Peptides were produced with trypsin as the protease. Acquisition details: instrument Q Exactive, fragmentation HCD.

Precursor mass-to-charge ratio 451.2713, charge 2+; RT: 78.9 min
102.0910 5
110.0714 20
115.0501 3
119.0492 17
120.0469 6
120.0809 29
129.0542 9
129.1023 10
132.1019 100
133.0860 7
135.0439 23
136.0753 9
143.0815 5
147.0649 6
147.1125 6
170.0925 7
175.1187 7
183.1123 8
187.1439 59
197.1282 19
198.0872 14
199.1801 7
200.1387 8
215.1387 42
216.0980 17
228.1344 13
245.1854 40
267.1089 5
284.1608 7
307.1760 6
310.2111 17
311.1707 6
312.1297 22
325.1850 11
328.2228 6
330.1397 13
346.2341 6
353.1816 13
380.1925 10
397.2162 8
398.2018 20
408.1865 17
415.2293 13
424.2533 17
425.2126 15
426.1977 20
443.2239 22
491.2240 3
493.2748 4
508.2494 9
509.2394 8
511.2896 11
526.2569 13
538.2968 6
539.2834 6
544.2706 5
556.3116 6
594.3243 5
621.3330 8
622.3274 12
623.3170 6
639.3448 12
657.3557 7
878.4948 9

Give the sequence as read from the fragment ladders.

The neutral mass calculated from the precursor m/z 451.2713 and charge 2+ is 900.528 Da.

From the C-terminus, the y series, with water plus one proton (19.018) as its origin:
y1 132.1019: +113.0841 = L/I
y2 245.1854: +113.0835 = L/I
y3 346.2341: +101.0487 = T
From the end of the y ladder to the whole peptide (MH+): 555.30 = a gap, not read here

The b series is read from the N-terminus and starts from a proton (1.007):
b 115.0501: +114.0428 = maybe N, or G + G
b 216.0980: +101.0479 = T
b 330.1397: +114.0417 = N
b 443.2239: +113.0842 = L/I
b 556.3116: +113.0877 = L/I
b 657.3557: +101.0441 = T
Remainder from the last b ion to MH+ minus water: 226.17 = maybe L/I + L/I

Together the steps give (114.0428 Da)TNLLTLL, with each open stretch written as its mass. Any L could be I.

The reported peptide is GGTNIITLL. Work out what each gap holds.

114.0428: GG, 114.043 by calculation
The peptide's calculated mass is 900.528 Da.

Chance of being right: 99%
Assigned peaks:
b2	115.0501
y1	132.1019
b3-18	198.0872
b3	216.0980
y2	245.1854
b4-18	312.1297
y3-18	328.2228
b4	330.1397
y3	346.2341
a5	415.2293
b5-18	425.2126
b5-17	426.1977
b5	443.2239
b6-18	538.2968
b6-17	539.2834
b6	556.3116
b7-18	639.3448
b7	657.3557